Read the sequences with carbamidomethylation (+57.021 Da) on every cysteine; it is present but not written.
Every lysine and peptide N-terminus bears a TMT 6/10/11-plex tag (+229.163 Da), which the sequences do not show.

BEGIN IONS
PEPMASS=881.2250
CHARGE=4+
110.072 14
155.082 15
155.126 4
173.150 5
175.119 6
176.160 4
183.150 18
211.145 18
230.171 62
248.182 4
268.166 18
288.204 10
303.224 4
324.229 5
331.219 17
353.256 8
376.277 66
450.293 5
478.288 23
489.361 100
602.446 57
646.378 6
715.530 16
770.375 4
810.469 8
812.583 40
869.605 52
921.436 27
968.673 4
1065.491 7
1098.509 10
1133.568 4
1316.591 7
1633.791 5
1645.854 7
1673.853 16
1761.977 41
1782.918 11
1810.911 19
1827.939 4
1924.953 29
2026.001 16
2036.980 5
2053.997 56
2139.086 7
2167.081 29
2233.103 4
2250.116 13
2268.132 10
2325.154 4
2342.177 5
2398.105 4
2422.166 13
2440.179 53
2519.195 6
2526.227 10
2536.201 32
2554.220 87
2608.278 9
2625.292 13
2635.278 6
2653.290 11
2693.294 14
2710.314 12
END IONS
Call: TFPACDGSHNKHNELTGDNVGPLILK, 99%
Calculated monoisotopic mass: 3520.8705 Da
Cleavages seen: 21 of 25
From protein: CDGSH iron-sulfur domain-containing protein 2 (CISD2, Q8N5K1)
Location: 106-131
Taxon: Homo sapiens
Precursor neutral mass: 3520.871 Da
Order not shown by the fragments: P3-A4, C5-D6, G7-S8, H9-N10
Assignments: 110.072 -> H immonium; 155.082 -> internal-GP; 183.150 -> internal-PL-CO; 211.145 -> internal-PL; 230.171 -> tag ion; 268.166 -> internal-GPL; 303.224 -> a1; 324.229 -> internal-PLI; 331.219 -> b1; 376.277 -> y1; 450.293 -> a2; 478.288 -> b2; 489.361 -> y2; 602.446 -> y3; 646.378 -> b4; 715.530 -> y4; 812.583 -> y5; 869.605 -> y6; 921.436 -> b6; 968.673 -> y7; 1065.491 -> b8; 1316.591 -> b10; 1645.854 -> a11; 1673.853 -> b11; 1782.918 -> a12; 1810.911 -> b12; 1924.953 -> b13; 2026.001 -> a14; 2036.980 -> b14-NH3; 2053.997 -> b14; 2139.086 -> a15; 2167.081 -> b15; 2250.116 -> b16-H2O; 2268.132 -> b16; 2325.154 -> b17; 2422.166 -> b18-H2O; 2440.179 -> b18; 2526.227 -> a19; 2536.201 -> b19-H2O; 2554.220 -> b19; 2625.292 -> a20; 2635.278 -> b20-H2O; 2653.290 -> b20; 2693.294 -> b21-NH3; 2710.314 -> b21

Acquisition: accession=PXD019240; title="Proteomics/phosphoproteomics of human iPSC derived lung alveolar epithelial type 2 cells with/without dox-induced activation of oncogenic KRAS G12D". Biological source: Homo sapiens. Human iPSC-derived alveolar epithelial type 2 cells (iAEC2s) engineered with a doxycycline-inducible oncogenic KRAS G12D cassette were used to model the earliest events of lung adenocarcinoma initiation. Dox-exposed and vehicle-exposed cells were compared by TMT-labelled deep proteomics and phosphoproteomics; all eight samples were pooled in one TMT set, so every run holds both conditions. Experimental condition: strain: iPSC line with NKX2-1 GFP and SFTPC tdTomato reporters; material: iPSC-derived alveolar epithelial type 2 cells; genotype: doxycycline-inducible KRAS G12D in AAVS1; extract: whole proteome; tmt mix: doxycycline vs vehicle. The proteins were cleaved with trypsin. Which instrument? Q Exactive HF-X. The software merged each recognised isotope cluster into one peak at charge 1.